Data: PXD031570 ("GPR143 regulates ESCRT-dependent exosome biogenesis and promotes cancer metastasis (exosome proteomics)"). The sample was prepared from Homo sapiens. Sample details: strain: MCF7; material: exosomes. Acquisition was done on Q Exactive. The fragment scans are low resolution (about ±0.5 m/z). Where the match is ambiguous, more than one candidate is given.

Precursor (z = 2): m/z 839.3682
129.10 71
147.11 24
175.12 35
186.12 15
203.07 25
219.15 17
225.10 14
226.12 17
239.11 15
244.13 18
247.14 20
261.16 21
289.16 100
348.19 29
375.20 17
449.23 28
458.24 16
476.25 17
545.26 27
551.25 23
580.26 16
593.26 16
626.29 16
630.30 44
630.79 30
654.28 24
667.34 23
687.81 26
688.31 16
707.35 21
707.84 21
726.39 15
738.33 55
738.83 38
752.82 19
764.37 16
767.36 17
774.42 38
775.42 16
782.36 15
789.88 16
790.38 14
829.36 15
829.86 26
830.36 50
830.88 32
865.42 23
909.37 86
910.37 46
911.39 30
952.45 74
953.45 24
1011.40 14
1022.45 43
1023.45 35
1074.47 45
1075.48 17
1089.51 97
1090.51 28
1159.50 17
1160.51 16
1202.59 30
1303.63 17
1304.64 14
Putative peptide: QC(+57.02)QSYIET(+79.97)LTAQR (confidence 40%); else QC(+57.02)QSYIETLT(+79.97)AQR (confidence 20%)
Observed mass: 1676.722 Da
Annotation (top candidate):
mz,ion
175.12,y_1
1011.40,y_8
289.16,b_2
667.34,b_5
909.37,b_7
458.24,y_4-NH3
726.39,y_12-H3PO4²⁺
261.16,a_2
476.25,a_4
790.38,p-H3PO4²⁺
830.36,p-H2O²⁺
910.37,b_7 M+1